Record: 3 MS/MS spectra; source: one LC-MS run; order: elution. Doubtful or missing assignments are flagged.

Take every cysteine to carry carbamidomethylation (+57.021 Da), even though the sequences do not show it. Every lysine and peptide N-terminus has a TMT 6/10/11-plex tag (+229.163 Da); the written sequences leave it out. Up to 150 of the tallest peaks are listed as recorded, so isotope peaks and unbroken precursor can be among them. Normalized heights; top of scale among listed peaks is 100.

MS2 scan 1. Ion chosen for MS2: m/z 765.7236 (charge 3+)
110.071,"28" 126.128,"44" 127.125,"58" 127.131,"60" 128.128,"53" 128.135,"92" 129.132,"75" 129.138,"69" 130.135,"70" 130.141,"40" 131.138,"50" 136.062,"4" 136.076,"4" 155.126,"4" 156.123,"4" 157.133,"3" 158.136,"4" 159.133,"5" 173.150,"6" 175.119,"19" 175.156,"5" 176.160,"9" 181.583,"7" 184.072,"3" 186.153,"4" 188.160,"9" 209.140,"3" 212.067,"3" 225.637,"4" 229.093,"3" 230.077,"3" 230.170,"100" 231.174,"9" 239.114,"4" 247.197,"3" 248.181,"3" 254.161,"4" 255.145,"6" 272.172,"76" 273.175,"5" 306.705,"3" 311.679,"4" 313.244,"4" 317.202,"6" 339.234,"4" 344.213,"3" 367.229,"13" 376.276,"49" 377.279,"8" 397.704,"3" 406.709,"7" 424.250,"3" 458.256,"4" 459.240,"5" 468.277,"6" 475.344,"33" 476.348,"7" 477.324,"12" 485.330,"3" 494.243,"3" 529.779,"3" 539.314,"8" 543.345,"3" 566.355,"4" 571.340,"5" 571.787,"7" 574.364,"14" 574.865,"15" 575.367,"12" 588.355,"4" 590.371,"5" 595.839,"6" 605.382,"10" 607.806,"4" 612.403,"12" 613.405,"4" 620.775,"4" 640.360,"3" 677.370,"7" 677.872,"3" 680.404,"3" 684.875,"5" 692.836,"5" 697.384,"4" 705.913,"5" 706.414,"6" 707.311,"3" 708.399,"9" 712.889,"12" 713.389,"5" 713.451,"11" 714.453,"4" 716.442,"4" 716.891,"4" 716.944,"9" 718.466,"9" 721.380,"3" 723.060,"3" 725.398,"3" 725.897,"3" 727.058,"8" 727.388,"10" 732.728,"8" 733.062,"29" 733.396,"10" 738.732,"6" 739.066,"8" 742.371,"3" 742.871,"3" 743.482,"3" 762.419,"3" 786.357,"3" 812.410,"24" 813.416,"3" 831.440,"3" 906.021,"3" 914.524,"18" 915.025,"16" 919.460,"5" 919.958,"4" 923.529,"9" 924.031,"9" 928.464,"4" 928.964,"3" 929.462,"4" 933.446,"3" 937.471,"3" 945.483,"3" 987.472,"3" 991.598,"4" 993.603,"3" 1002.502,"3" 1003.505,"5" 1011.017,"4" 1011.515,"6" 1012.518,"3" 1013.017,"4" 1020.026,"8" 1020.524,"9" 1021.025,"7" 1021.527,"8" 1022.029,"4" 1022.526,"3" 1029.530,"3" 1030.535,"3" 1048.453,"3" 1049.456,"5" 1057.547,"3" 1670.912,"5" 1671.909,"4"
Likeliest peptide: RDES[Phospho]ETGVQGNVTHVK isolated at M+1
Probability: 35%
Other candidates: RDESET[Phospho]GVQGNVTHVK isolated at M+1 (20%)
Too few site-determining ions to place the modification firmly.
What each peak is, taking the likeliest candidate: 110.071: imm(H) | 126.128: reporter ion | 127.125: reporter ion | 127.131: reporter ion | 128.128: reporter ion | 128.135: reporter ion | 129.132: reporter ion | 129.138: reporter ion | 130.135: reporter ion | 130.141: reporter ion | 131.138: reporter ion | 230.170: whole tag | 231.174: whole tag isotope | 306.705: y3++ | 376.276: y1+ | 377.279: y1+ isotope | 475.344: y2+ | 476.348: y2+ isotope | 612.403: y3+ | 613.405: y3+ isotope | 692.836: b11-H3PO4++ | 713.451: y4+ | 714.453: y4+ isotope | 732.728: precursor-H3PO4+++ | 733.062: precursor-H3PO4+++ isotope | 733.396: precursor-H3PO4+++ 2nd isotope | 742.371: b12-H3PO4++ | 742.871: b12-H3PO4++ isotope

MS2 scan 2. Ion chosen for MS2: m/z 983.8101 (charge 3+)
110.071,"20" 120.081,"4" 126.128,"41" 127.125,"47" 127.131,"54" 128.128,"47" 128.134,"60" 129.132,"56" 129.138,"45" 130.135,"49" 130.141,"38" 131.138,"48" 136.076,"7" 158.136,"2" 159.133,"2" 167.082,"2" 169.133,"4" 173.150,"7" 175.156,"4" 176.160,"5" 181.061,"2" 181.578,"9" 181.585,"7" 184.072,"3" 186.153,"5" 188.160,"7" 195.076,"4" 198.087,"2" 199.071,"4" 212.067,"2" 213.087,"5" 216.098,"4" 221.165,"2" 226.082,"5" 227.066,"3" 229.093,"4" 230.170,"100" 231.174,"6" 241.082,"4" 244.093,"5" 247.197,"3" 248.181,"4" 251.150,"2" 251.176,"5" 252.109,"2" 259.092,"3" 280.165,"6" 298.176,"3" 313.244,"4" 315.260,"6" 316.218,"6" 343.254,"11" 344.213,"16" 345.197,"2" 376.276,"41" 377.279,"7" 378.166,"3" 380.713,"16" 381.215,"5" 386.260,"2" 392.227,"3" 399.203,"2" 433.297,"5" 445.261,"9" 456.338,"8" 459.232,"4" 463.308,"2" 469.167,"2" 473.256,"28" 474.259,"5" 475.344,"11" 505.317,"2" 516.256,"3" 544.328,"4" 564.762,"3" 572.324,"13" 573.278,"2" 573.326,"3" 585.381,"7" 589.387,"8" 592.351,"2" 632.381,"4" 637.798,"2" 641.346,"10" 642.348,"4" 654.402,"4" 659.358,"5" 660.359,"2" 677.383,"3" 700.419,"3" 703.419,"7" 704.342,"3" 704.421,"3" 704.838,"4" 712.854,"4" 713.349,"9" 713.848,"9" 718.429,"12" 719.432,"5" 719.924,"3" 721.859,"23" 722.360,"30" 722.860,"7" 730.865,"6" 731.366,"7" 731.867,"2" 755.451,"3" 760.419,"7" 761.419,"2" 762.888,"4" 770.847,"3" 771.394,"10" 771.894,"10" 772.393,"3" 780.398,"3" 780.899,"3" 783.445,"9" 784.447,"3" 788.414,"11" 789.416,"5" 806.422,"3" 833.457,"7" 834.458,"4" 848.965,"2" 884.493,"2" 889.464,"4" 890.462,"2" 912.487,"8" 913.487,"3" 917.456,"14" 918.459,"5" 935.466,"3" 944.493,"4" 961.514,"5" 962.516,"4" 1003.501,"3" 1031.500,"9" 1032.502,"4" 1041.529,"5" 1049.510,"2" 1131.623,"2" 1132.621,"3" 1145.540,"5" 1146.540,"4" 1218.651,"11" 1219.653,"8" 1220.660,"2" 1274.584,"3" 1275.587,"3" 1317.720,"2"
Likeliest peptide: NEVS[Phospho]FENNEM[Oxidation]IVSGIQDENVK
Probability: 85%
Other candidates: NEVSFENNEM[Oxidation]IVS[Phospho]GIQDENVK (5%)
Too few site-determining ions to place the modification firmly.
What each peak is, taking the likeliest candidate: 120.081: imm(F) | 126.128: reporter ion | 127.125: reporter ion | 127.131: reporter ion | 128.128: reporter ion | 128.134: reporter ion | 129.132: reporter ion | 129.138: reporter ion | 130.135: reporter ion | 130.141: reporter ion | 131.138: reporter ion | 230.170: whole tag | 231.174: whole tag isotope | 316.218: a1+ | 344.213: b1+ | 376.276: y1+ | 377.279: y1+ isotope | 445.261: a2+ | 473.256: b2+ | 474.259: b2+ isotope | 475.344: y2+ | 544.328: a3+ | 572.324: b3+ | 573.326: b3+ isotope | 589.387: y3+ | 641.346: b4-H3PO4+ | 642.348: b4-H3PO4+ isotope | 659.358: y10++ | 700.419: y4-H2O+ | 718.429: y4+ | 719.432: y4+ isotope | 788.414: b5-H3PO4+ | 789.416: b5-H3PO4+ isotope | 833.457: y5+ | 834.458: y5+ isotope | 917.456: b6-H3PO4+ | 918.459: b6-H3PO4+ isotope | 944.493: y6-NH3+ | 961.514: y6+ | 962.516: y6+ isotope | 1031.500: b7-H3PO4+ | 1032.502: b7-H3PO4+ isotope | 1131.623: y8+ | 1132.621: y8+ isotope | 1145.540: b8-H3PO4+ | 1146.540: b8-H3PO4+ isotope | 1218.651: y9+ | 1219.653: y9+ isotope | 1220.660: y9+ 2nd isotope | 1274.584: b9-H3PO4+ | 1275.587: b9-H3PO4+ isotope | 1317.720: y10+

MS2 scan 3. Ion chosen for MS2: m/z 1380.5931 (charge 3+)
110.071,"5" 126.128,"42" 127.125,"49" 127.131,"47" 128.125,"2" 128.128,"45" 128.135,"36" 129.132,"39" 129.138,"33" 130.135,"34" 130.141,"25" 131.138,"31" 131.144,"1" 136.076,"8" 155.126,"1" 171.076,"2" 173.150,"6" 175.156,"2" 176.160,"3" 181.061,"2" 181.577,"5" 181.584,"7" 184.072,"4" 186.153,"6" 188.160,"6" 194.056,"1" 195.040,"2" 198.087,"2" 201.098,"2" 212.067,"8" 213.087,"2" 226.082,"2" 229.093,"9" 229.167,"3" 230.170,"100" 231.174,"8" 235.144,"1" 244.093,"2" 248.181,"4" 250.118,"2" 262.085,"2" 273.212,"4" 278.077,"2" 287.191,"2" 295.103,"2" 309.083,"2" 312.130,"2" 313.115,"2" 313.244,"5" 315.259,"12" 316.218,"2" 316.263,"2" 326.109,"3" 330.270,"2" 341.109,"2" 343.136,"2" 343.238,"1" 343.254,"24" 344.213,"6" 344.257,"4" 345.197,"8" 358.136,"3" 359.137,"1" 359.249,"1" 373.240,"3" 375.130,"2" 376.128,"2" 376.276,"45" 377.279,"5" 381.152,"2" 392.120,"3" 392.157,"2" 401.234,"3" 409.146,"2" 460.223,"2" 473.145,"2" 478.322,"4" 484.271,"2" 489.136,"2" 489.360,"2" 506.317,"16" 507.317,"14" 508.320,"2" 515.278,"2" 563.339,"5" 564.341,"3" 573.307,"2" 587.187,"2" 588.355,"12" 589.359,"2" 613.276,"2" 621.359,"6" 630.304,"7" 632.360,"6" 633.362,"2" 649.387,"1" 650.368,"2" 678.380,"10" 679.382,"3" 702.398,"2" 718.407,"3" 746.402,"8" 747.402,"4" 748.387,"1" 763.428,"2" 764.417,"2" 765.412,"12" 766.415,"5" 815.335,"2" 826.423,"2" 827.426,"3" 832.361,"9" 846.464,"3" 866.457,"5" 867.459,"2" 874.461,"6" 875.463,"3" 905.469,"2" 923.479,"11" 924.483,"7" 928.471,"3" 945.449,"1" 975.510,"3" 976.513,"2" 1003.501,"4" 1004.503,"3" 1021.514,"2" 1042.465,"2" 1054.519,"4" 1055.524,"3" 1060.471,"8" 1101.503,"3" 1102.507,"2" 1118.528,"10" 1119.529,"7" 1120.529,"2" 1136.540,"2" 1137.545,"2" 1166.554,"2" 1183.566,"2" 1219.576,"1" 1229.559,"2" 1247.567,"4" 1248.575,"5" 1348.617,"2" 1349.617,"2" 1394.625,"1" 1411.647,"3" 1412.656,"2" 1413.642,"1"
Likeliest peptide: LYGSNQEDET[Phospho]STNNNM[Oxidation]NNNYVNNEMGTSGNMK isolated at M+1
Probability: 35%
Other candidates: LYGSNQEDETS[Phospho]TNNNM[Oxidation]NNNYVNNEMGTSGNMK isolated at M+1 (20%); LYGSNQEDETST[Phospho]NNNM[Oxidation]NNNYVNNEMGTSGNMK isolated at M+1 (15%); LYGS[Phospho]NQEDETSTNNNM[Oxidation]NNNYVNNEMGTSGNMK isolated at M+1 (10%)
Too few site-determining ions to place the modification firmly.
What each peak is, taking the likeliest candidate: 126.128: reporter ion | 127.125: reporter ion | 127.131: reporter ion | 128.125: reporter ion | 128.128: reporter ion | 128.135: reporter ion | 129.132: reporter ion | 129.138: reporter ion | 130.135: reporter ion | 130.141: reporter ion | 131.138: reporter ion | 131.144: reporter ion | 136.076: imm(Y) | 201.098: int(NN-CO) | 226.082: int(NE-H2O) | 229.093: int(NN) | 230.170: whole tag | 231.174: whole tag isotope | 244.093: int(NE) | 262.085: int(NM[Oxidation]) | 315.259: a1+ | 316.263: a1+ isotope | 343.136: int(NNN) | 343.254: b1+ | 344.257: b1+ isotope | 358.136: int(NNE) | 359.137: int(NNE) isotope | 359.249: y1-NH3+ | 375.130: int(NEM) | 376.128: int(NNM[Oxidation]) | 376.276: y1+ | 377.279: y1+ isotope | 392.157: int(NNY) | 478.322: a2+ | 506.317: b2+ | 507.317: b2+ isotope | 508.320: b2+ 2nd isotope | 563.339: b3+ | 564.341: b3+ isotope | 621.359: y3+ | 632.360: b4-H2O+ | 633.362: b4-H2O+ isotope | 650.368: b4+ | 678.380: y4+ | 679.382: y4+ isotope | 746.402: b5-H2O+ | 747.402: b5-H2O+ isotope | 748.387: y5-NH3+ | 764.417: b5+ | 765.412: y5+ | 766.415: y5+ isotope | 866.457: y6+ | 867.459: y6+ isotope | 874.461: b6-H2O+ | 875.463: b6-H2O+ isotope | 905.469: y7-H2O+ | 923.479: y7+ | 924.483: y7+ isotope | 1003.501: b7-H2O+ | 1004.503: b7-H2O+ isotope | 1021.514: b7+ | 1054.519: y8+ | 1055.524: y8+ isotope | 1118.528: b8-H2O+ | 1119.529: b8-H2O+ isotope | 1120.529: b8-H2O+ 2nd isotope | 1136.540: b8+ | 1137.545: b8+ isotope | 1183.566: y9+ | 1247.567: b9-H2O+ | 1248.575: b9-H2O+ isotope | 1348.617: b10-H3PO4+ | 1349.617: b10-H3PO4+ isotope | 1394.625: y11-NH3+ | 1411.647: y11+ | 1412.656: y11+ isotope

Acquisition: The sample derives from Plasmodium falciparum 3D7. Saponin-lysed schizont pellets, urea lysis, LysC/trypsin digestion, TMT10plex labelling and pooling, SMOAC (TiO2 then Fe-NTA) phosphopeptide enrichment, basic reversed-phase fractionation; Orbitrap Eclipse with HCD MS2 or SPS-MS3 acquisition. Conditions of this sample: strain: 3D7 DiCre PP7-HA:loxP; material: schizonts (saponin-lysed parasite pellet); medium: RPMI 1640 with Albumax II in human erythrocytes; extract: SMOAC phosphopeptide enrichment, basic reversed-phase fractionation; tmt channels: vehicle (DMSO) vs rapamycin-induced PP7 disruption, 5 each; fraction: fraction 4. The digesting enzyme was trypsin. How were the spectra acquired? On Orbitrap Eclipse, using HCD.